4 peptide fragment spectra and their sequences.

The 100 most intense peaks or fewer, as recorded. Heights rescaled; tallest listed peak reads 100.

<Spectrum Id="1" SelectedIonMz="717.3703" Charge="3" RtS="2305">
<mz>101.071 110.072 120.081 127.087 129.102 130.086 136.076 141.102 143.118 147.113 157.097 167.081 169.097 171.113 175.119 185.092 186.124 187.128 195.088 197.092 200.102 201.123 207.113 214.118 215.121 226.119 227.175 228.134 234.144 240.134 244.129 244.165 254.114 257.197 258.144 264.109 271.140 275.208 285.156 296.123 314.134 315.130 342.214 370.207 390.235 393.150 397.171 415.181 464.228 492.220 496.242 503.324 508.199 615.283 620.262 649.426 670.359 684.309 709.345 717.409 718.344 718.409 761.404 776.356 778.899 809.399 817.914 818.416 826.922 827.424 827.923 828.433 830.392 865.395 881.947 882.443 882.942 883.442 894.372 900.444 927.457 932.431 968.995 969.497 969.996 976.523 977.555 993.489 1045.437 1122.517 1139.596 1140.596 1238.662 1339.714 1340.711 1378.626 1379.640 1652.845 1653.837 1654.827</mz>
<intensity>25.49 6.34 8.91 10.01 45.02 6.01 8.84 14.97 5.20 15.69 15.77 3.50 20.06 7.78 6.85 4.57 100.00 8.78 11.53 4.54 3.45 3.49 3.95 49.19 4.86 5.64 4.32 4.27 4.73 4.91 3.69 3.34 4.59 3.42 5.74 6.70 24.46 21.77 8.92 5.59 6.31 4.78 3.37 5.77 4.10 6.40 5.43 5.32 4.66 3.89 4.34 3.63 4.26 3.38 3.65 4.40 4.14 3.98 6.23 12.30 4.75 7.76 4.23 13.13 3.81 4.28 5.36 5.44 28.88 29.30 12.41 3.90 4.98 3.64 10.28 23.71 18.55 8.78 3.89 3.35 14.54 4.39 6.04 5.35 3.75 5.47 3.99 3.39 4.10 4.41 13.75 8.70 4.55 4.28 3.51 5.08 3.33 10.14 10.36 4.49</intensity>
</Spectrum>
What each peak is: {"147.113": "y1", "275.208": "y2", "390.235": "y3", "503.324": "y4", "761.404": "y6", "976.523": "y8", "1139.596": "y9", "1238.662": "y10", "1339.714": "y11", "670.359": "y11^2+", "1652.845": "y14", "826.922": "y14^2+", "968.995": "y17^2+", "214.118": "b2", "271.140": "b3", "370.207": "b4", "129.102": "y1-18", "130.086": "y1-17", "257.197": "y2-18", "817.914": "y14-18^2+", "881.947": "y15-18^2+", "882.443": "y15-17^2+", "197.092": "b2-17", "254.114": "b3-17", "993.489": "b10-18", "186.124": "a2", "342.214": "a4", "157.097": "internal VG", "167.081": "internal PS-18", "185.092": "internal PS", "201.123": "internal TV", "226.119": "internal QP", "228.134": "internal VQ", "240.134": "internal KE-18", "244.129": "internal DK", "258.144": "internal KE", "285.156": "internal GVQ", "296.123": "internal PSE-18", "314.134": "internal PSE", "415.181": "internal PSET", "101.071": "Q immonium", "136.076": "Y immonium", "187.128": "a2 iso1", "215.121": "b2 iso1", "818.416": "y14-18^2+ iso1", "827.424": "y14^2+ iso1", "827.923": "y14^2+ iso2", "882.942": "y15-17^2+ iso1", "883.442": "y15-17^2+ iso2", "969.497": "y17^2+ iso1", "969.996": "y17^2+ iso2", "1140.596": "y9 iso1", "1340.711": "y11 iso1", "1653.837": "y14 iso1", "1654.827": "y14 iso2"}
Match: NVGVQPSETVYSKEELDKK
Conf.: 0.99
Other possibilities: -

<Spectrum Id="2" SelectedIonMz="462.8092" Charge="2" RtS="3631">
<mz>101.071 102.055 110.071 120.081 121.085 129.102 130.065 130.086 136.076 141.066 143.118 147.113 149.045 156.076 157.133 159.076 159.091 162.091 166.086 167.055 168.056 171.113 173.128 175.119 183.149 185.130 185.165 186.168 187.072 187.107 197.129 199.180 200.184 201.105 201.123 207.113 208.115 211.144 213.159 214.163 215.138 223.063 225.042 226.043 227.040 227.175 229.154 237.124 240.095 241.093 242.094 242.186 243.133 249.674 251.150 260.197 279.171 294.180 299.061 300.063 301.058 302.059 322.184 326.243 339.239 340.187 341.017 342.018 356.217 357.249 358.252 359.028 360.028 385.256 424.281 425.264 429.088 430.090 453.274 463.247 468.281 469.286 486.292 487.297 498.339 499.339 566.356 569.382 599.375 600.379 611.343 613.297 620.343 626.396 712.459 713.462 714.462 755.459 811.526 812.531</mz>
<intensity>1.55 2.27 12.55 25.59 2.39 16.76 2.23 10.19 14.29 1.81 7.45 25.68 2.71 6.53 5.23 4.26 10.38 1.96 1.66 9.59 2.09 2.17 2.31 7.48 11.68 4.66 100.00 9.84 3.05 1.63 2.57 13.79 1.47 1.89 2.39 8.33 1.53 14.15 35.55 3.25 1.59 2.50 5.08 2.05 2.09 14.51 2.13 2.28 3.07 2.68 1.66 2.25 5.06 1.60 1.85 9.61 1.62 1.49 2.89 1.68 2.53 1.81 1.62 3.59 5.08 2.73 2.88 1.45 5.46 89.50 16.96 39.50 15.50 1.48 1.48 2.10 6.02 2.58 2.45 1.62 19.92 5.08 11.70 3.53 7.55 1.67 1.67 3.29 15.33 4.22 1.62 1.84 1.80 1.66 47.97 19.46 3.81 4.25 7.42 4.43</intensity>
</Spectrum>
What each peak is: {"147.113": "y1", "260.197": "y2", "357.249": "y3", "486.292": "y4", "599.375": "y5", "712.459": "y6", "811.526": "y7", "213.159": "b2", "326.243": "b3", "129.102": "y1-18", "130.086": "y1-17", "242.186": "y2-18", "339.239": "y3-18", "468.281": "y4-18", "185.165": "a2", "183.149": "internal PL-28", "199.180": "internal LL-28", "211.144": "internal PL", "215.138": "internal LE-28", "227.175": "internal LL", "243.133": "internal LE", "340.187": "internal LEP", "356.217": "internal LLE", "453.274": "internal LLEP", "102.055": "E immonium", "186.168": "a2 iso1", "200.184": "internal LL-28 iso1", "214.163": "b2 iso1", "358.252": "y3 iso1", "469.286": "y4-18 iso1", "487.297": "y4 iso1", "600.379": "y5 iso1", "713.462": "y6 iso1", "714.462": "y6 iso2", "812.531": "y7 iso1"}
Match: LVLLEPLK
Conf.: 0.99
Other possibilities: -

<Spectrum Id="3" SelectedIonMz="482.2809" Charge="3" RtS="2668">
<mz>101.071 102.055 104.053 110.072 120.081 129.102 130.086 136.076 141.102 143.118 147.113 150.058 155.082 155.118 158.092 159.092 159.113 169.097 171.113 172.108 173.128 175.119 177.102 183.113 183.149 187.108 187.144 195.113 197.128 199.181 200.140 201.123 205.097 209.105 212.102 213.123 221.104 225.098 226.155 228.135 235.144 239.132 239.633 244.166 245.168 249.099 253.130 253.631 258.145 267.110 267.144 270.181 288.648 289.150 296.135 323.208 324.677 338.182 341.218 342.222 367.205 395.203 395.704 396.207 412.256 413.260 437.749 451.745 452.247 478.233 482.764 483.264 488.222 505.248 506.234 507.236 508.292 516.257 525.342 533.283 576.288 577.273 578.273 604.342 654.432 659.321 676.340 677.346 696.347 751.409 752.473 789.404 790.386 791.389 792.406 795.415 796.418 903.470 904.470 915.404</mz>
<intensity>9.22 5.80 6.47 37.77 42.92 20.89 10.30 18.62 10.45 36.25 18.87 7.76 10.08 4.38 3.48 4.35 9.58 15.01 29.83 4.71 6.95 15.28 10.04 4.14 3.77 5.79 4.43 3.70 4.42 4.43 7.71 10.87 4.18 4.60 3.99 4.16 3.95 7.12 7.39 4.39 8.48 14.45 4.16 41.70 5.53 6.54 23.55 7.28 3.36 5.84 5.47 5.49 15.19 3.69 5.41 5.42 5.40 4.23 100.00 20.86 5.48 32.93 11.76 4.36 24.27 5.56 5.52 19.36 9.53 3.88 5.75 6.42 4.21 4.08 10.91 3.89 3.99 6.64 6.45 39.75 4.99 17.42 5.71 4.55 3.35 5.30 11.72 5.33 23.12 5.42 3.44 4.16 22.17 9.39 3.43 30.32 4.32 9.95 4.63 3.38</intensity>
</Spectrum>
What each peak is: {"147.113": "y1", "244.166": "y2", "341.218": "y3", "171.113": "y3^2+", "412.256": "y4", "525.342": "y5", "752.473": "y7", "129.102": "y1-18", "130.086": "y1-17", "226.155": "y2-18", "323.208": "y3-18", "505.248": "b5-18", "506.234": "b5-17", "253.130": "b5-18^2+", "576.288": "b6-18", "577.273": "b6-17", "288.648": "b6-18^2+", "676.340": "b7-17", "338.182": "b7-18^2+", "789.404": "b8-18", "790.386": "b8-17", "395.203": "b8-18^2+", "903.470": "b9-17", "451.745": "b9-18^2+", "508.292": "b10-18^2+", "101.071": "a1", "172.108": "a2", "141.102": "internal AP-28", "159.113": "internal VS-28", "169.097": "internal AP", "187.108": "internal VS", "195.113": "internal PP", "200.140": "internal NL-28", "209.105": "internal HA", "225.098": "internal SH", "228.135": "internal NL", "258.145": "internal AVS", "296.135": "internal SHA", "110.072": "H immonium", "245.168": "y2 iso1", "253.631": "b5-18^2+ iso1", "289.150": "b6-18^2+ iso1", "342.222": "y3 iso1", "395.704": "b8-18^2+ iso1", "396.207": "b8-18^2+ iso2", "413.260": "y4 iso1", "452.247": "b9-18^2+ iso1", "507.236": "b5-17 iso1", "578.273": "b6-17 iso1", "677.346": "b7-17 iso1", "791.389": "b8-17 iso1", "904.470": "b9-17 iso1"}
Match: QAVSHAVNLLAPPK
Conf.: 0.90
Other possibilities: -

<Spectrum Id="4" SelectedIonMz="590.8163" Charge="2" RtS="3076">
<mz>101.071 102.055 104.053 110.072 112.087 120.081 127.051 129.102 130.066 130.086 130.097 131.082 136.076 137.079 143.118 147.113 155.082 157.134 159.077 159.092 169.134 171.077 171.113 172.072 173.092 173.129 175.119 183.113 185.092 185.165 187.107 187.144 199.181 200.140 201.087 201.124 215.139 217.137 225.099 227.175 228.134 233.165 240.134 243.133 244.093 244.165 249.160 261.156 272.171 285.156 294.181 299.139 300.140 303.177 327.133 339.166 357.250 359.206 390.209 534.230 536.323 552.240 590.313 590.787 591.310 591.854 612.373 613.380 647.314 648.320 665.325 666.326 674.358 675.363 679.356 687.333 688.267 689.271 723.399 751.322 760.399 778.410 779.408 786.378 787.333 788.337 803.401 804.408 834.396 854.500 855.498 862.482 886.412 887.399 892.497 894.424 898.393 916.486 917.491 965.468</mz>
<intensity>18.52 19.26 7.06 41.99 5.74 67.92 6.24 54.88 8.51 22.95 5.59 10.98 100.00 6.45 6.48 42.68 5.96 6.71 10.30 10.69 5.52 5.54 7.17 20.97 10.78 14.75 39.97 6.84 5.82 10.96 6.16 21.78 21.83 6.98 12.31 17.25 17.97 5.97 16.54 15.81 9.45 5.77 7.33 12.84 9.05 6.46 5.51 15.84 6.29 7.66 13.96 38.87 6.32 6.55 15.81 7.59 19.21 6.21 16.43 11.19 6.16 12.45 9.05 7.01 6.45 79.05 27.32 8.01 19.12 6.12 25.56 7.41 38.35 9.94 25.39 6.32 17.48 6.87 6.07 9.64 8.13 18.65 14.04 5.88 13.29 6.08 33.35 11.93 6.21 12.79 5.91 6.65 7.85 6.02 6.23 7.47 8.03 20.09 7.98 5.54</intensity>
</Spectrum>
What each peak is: {"147.113": "y1", "357.250": "y3", "612.373": "y6", "854.500": "y8", "327.133": "b2", "129.102": "y1-18", "130.086": "y1-17", "249.160": "y5-18^2+", "723.399": "y7-18", "299.139": "a2", "102.055": "E immonium", "136.076": "Y immonium", "137.079": "Y immonium iso1", "300.140": "a2 iso1", "613.380": "y6 iso1", "855.498": "y8 iso1"}
Match: YYLEPASPLK
Conf.: 0.99
Other possibilities: -

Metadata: Source organism: Drosophila melanogaster. Proteins were cut into peptides with trypsin. Acquired on Q Exactive with HCD.